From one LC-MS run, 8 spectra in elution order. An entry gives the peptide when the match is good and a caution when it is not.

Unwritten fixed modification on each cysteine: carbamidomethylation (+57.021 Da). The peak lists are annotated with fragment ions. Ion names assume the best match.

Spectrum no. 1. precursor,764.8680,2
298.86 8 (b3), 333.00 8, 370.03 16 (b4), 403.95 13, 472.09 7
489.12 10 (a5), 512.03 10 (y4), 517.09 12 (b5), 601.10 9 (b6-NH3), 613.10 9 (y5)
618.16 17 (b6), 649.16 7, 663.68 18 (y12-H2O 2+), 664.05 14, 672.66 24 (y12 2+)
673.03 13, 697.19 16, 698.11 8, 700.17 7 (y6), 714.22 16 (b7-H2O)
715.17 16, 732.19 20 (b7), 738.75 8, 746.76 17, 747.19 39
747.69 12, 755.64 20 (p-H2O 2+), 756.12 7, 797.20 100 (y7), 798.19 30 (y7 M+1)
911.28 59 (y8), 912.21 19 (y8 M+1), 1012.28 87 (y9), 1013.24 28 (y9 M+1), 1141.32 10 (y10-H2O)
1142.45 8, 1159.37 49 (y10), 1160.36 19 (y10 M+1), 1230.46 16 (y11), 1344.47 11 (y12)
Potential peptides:
- AINAFTNPSTN[Deamidated]SYK - 0.80
- ALNAFTNPSTN[Deamidated]SYK - 0.10
Leucine and isoleucine cannot be told apart here.

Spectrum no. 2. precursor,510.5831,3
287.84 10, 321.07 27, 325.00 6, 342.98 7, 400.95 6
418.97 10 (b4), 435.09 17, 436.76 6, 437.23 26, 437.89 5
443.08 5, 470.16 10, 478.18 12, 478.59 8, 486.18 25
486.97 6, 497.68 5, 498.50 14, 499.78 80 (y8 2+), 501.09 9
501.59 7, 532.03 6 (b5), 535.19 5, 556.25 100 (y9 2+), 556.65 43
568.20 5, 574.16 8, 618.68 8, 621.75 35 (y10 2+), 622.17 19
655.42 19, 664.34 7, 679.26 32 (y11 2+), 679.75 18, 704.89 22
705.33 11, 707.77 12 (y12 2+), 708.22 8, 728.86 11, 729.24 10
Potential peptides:
- N[Deamidated]GDMIELDVPNRR - 0.95

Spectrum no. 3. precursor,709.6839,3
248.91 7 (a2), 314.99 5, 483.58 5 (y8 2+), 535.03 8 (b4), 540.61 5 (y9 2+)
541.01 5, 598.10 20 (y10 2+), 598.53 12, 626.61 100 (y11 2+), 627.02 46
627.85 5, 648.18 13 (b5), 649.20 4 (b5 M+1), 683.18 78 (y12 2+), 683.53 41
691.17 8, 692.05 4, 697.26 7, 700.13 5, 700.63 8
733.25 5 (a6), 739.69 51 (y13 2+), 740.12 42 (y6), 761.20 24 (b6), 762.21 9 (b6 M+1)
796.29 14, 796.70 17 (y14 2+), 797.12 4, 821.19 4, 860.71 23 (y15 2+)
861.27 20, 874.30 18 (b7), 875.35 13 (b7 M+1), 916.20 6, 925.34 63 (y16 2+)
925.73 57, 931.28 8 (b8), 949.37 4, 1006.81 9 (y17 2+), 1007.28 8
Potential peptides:
- LYEELLIGDNPETTEHPR isolated at M+1 - 0.99

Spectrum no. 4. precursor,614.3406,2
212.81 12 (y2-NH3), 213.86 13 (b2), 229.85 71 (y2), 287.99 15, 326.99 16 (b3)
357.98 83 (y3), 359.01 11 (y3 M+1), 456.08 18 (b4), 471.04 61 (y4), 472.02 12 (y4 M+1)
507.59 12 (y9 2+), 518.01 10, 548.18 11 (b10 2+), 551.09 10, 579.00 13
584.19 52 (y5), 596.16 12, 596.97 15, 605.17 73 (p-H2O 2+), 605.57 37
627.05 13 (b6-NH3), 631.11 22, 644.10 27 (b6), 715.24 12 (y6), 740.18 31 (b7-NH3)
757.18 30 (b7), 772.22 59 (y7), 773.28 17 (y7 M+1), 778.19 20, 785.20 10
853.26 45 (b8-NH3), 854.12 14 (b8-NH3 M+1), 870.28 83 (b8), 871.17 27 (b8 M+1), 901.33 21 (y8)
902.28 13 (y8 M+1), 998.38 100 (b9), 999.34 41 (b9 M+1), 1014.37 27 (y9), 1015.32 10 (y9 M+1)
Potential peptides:
- VNLEGMILKPN - 0.99

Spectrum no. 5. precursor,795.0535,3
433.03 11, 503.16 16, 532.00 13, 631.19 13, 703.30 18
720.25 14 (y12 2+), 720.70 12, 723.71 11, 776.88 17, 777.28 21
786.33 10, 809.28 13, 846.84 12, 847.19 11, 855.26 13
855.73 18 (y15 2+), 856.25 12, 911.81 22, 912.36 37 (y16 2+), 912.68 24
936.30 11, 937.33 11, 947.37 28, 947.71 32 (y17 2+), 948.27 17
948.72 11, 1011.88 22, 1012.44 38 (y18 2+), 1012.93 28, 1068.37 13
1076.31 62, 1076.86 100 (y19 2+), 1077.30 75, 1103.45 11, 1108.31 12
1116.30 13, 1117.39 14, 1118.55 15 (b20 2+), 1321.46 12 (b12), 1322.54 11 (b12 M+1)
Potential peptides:
- TEEEALQAAIQHYLSHEGPMK isolated at M+1 - 0.90

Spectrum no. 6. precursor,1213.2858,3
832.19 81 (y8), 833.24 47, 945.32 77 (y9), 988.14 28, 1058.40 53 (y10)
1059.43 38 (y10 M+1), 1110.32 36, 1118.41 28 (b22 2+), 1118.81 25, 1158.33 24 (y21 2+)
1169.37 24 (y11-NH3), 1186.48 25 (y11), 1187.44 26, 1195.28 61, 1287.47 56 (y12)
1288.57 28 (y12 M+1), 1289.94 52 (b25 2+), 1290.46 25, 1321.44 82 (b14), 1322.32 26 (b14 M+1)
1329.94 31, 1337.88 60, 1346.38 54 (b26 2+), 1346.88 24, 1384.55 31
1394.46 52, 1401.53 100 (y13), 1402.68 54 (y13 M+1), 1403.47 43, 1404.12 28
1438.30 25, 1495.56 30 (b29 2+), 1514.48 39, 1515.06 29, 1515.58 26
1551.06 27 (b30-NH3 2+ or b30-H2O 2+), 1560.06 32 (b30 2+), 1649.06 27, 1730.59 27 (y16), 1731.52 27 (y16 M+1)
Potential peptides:
- GEHGLVEAGSGTLISEQQLSEINTQLINAQAETAK isolated at M+1 - 0.90

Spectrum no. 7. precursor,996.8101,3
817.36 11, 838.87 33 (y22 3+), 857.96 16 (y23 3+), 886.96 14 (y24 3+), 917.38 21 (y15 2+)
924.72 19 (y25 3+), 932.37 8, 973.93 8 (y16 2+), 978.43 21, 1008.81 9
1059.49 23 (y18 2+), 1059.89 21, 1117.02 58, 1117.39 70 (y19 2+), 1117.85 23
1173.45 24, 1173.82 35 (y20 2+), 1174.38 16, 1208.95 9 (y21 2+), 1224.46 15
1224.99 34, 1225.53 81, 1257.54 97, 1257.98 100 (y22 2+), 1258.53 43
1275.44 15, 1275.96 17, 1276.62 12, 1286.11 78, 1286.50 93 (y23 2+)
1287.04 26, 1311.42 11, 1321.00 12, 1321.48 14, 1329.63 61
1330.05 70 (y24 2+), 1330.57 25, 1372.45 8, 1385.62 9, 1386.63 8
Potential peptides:
- ESLSGPALDTALDELENQWNLGESDRK isolated at M+1 - 0.65
- ESLSGPALDTALDELENQWN[Deamidated]LGESDRK - 0.10
- ESLSGPALDTALDELEN[Deamidated]QWNLGESDRK - 0.10
Deamidation and a 13C precursor both add about 1 Da.

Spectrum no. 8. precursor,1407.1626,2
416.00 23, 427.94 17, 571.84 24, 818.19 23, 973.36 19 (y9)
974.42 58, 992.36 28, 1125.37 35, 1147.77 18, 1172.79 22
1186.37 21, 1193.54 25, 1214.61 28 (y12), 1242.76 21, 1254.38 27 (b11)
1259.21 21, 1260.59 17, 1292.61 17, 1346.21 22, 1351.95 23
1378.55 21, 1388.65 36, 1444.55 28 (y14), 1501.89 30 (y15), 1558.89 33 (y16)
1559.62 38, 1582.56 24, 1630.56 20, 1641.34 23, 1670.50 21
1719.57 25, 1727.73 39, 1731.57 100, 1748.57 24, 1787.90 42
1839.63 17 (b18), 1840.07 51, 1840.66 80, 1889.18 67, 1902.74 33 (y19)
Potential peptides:
- DAGFEQFDCIAGGETAGIPFAALLADR isolated at M+1 - 0.40
- DAGFEQ[Deamidated]FDCIAGGETAGIPFAALLADR - 0.20
Deamidation and a 13C precursor both add about 1 Da.

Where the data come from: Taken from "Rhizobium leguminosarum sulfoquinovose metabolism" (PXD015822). Species of origin: Rhizobium cf. leguminosarum. Whole-cell lysates in SDS buffer, acetone precipitation, urea/thiourea resuspension, TCEP reduction, chloroacetamide alkylation, overnight trypsin digestion, C18 StageTip cleanup; label-free DDA on LTQ Orbitrap Elite. Conditions of this sample: material: whole cell lysate; treatment: sulfoquinovose. The proteins underwent trypsin digestion. Fragmentation: CID; instrument: LTQ Orbitrap Elite. Fragments were measured at unit resolution, so match them within 0.5 m/z.